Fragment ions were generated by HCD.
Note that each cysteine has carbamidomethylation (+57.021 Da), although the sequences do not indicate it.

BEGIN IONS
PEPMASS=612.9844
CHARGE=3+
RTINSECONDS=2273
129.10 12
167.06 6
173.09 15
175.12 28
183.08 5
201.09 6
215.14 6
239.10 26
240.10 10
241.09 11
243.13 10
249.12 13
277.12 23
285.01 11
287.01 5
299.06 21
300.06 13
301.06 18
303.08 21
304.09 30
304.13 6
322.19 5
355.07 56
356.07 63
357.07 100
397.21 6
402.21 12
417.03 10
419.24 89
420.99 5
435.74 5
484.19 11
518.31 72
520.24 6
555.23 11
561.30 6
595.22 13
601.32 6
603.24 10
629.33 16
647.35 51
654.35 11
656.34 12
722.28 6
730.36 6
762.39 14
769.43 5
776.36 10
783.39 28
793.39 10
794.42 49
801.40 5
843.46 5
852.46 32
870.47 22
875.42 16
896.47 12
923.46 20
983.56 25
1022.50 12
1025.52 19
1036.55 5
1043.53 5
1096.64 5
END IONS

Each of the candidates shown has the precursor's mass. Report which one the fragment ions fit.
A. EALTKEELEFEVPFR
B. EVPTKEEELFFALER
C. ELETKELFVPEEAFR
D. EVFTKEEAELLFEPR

Option A.

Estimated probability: 99%
Interpreted peaks: 175.12 is y1, 322.19 is y2, 419.24 is y3, 518.31 is y4, 647.35 is y5, 794.42 is y6, 923.46 is y7, 1036.55 is y8, 762.39 is y12++, 201.09 is b2, 801.40 is b7, 1043.53 is b9, 402.21 is y3-NH3, 183.08 is b2-H2O, 397.21 is b4-H2O, 654.35 is b6-H2O, 783.39 is b7-H2O, 896.47 is b8-H2O, 1025.52 is b9-H2O, 173.09 is a2